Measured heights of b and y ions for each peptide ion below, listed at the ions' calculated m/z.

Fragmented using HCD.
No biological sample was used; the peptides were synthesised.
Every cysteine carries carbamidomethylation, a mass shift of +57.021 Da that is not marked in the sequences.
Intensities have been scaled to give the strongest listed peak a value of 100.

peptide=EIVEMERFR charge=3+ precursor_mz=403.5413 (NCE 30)
[175.119, 10.0] [y_1]
[239.648, 7.0] [y_3 2+]
[243.134, 1.0] [b_2]
[304.169, 3.0] [y_4 2+]
[322.187, 4.0] [y_2]
[369.689, 38.0] [y_5 2+]
[434.211, 81.0] [y_6 2+]
[483.745, 100.0] [y_7 2+]
[540.287, 4.0] [y_8 2+]
[738.372, 2.0] [y_5]

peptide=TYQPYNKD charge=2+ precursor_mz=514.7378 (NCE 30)
[134.045, 11.0] [y_1]
[262.140, 14.0] [y_2]
[265.118, 33.0] [b_2]
[376.183, 23.0] [y_3]
[393.177, 14.0] [b_3]
[539.246, 7.0] [y_4]
[636.299, 100.0] [y_5]
[764.357, 13.0] [y_6]

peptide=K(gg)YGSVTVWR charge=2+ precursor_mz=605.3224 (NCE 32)
[175.119, 6.0] [y_1]
[361.198, 9.0] [y_2]
[406.208, 8.0] [b_2]
[460.267, 4.0] [y_3]
[463.230, 3.0] [b_3]
[550.262, 2.0] [b_4]
[561.314, 12.0] [y_4]
[649.330, 1.0] [b_5]
[660.383, 8.0] [y_5]
[747.415, 11.0] [y_6]
[750.378, 1.0] [b_6]
[804.436, 100.0] [y_7]
[967.500, 39.0] [y_8]

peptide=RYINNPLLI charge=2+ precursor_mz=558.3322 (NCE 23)
[132.102, 7.0] [y_1]
[245.186, 39.0] [y_2]
[331.174, 13.0] [b_5 2+]
[379.701, 98.0] [b_6 2+]
[433.256, 2.0] [b_3]
[436.243, 78.0] [b_7 2+]
[455.323, 6.0] [y_4]
[492.785, 36.0] [b_8 2+]
[547.299, 2.0] [b_4]
[661.342, 63.0] [b_5]
[871.478, 100.0] [b_7]
[984.562, 20.0] [b_8]

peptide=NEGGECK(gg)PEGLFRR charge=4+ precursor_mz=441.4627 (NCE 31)
[175.119, 6.0] [y_1]
[244.093, 4.0] [b_2]
[292.168, 4.0] [y_7 3+]
[324.701, 10.0] [y_5 2+]
[372.881, 1.0] [y_8 3+]
[389.222, 5.0] [y_6 2+]
[426.224, 5.0] [y_9 3+]
[437.748, 100.0] [y_7 2+]
[469.238, 6.0] [y_10 3+]
[488.246, 3.0] [y_11 3+]
[507.253, 4.0] [y_12 3+]
[558.817, 8.0] [y_8 2+]
[638.833, 15.0] [y_9 2+]
[648.394, 2.0] [y_5]
[703.354, 6.0] [y_10 2+]
[731.865, 3.0] [y_11 2+]

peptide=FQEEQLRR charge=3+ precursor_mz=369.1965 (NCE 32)
[175.119, 90.8] [y_1]
[222.656, 4.6] [y_3 2+]
[276.134, 6.2] [b_2]
[286.685, 33.8] [y_4 2+]
[331.220, 3.1] [y_2]
[351.206, 46.1] [y_5 2+]
[415.728, 100.0] [y_6 2+]
[444.304, 4.6] [y_3]
[479.757, 67.7] [y_7 2+]
[572.363, 3.1] [y_4]
[701.405, 3.1] [y_5]

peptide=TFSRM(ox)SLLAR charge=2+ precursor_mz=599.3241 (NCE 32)
[175.119, 100.0] [y_1]
[246.156, 7.0] [y_2]
[249.123, 19.0] [b_2]
[359.240, 5.0] [y_3]
[420.208, 4.0] [b_7 2+]
[472.324, 16.0] [y_4]
[492.257, 12.0] [b_4]
[548.800, 3.0] [y_9 2+]
[559.356, 19.0] [y_5]
[706.392, 10.0] [y_6]
[726.324, 6.0] [b_6]
[839.408, 12.0] [b_7]
[952.492, 15.0] [b_8]
[1023.529, 15.0] [b_9]

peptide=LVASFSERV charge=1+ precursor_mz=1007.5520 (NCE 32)
[213.160, 38.0] [b_2]
[274.187, 88.0] [y_2]
[284.197, 26.0] [b_3]
[371.229, 24.0] [b_4]
[403.230, 15.0] [y_3]
[518.297, 12.0] [b_5]
[605.329, 8.0] [b_6]
[637.330, 17.0] [y_5]
[734.372, 10.0] [b_7]
[795.400, 14.0] [y_7]
[890.473, 100.0] [b_8]

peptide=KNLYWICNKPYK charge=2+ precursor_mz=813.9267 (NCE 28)
[147.113, 13.0] [y_1]
[243.145, 31.0] [b_2]
[310.176, 14.0] [y_2]
[356.229, 31.0] [b_3]
[407.229, 100.0] [y_3]
[519.293, 32.0] [b_4]
[535.324, 14.0] [y_4]
[554.784, 2.0] [y_8 2+]
[636.316, 11.0] [y_9 2+]
[649.367, 13.0] [y_5]
[659.342, 5.0] [b_10 2+]
[692.858, 8.0] [y_10 2+]
[705.372, 24.0] [b_5]
[740.874, 12.0] [b_11 2+]
[749.879, 60.0] [y_11 2+]
[809.397, 63.0] [y_6]
[818.456, 28.0] [b_6]
[922.482, 61.0] [y_7]
[978.487, 9.0] [b_7]
[1092.530, 10.0] [b_8]
[1108.561, 77.0] [y_8]
[1220.625, 27.0] [b_9]
[1271.624, 45.0] [y_9]
[1384.708, 21.0] [y_10]
[1498.751, 7.0] [y_11]

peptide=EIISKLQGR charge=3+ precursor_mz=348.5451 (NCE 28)
[175.119, 3.0] [y_1]
[232.140, 8.0] [y_2]
[243.134, 2.0] [b_2]
[301.193, 23.0] [y_5 2+]
[344.709, 100.0] [y_6 2+]
[360.199, 26.0] [y_3]
[401.251, 43.0] [y_7 2+]
[473.283, 71.0] [y_4]
[601.378, 16.0] [y_5]
[688.410, 28.0] [y_6]

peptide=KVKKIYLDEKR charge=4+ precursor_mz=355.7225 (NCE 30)
[152.111, 4.2] [y_2 2+]
[175.119, 100.0] [y_1]
[216.632, 79.2] [y_3 2+]
[228.171, 20.8] [b_2]
[303.214, 54.2] [y_2]
[330.687, 16.7] [y_5 2+]
[356.266, 16.7] [b_3]
[412.219, 29.2] [y_6 2+]
[431.263, 20.8] [y_10 3+]
[432.257, 25.0] [y_3]
[484.361, 8.3] [b_4]
[532.809, 25.0] [y_8 2+]
[547.283, 79.2] [y_4]
[596.856, 16.7] [y_9 2+]
[660.367, 50.0] [y_5]
[823.431, 37.5] [y_6]
[936.515, 8.3] [y_7]

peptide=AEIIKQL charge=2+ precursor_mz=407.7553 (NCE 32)
[132.102, 12.1] [y_1]
[201.087, 100.0] [b_2]
[260.160, 39.4] [y_2]
[307.715, 3.0] [y_5 2+]
[314.171, 16.7] [b_3]
[372.237, 1.5] [y_6 2+]
[388.255, 87.9] [y_3]
[427.255, 3.0] [b_4]
[501.340, 36.4] [y_4]
[614.424, 19.7] [y_5]
[683.409, 4.5] [b_6]
[743.466, 1.5] [y_6]

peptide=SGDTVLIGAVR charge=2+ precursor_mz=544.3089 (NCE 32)
[145.061, 10.0] [b_2]
[175.119, 8.0] [y_1]
[260.088, 17.0] [b_3]
[274.187, 3.0] [y_2]
[345.224, 5.0] [y_3]
[361.135, 20.0] [b_4]
[402.246, 55.0] [y_4]
[460.204, 10.0] [b_5]
[515.330, 54.0] [y_5]
[573.288, 5.0] [b_6]
[628.414, 100.0] [y_6]
[727.482, 24.0] [y_7]
[828.530, 10.0] [y_8]
[943.557, 3.0] [y_9]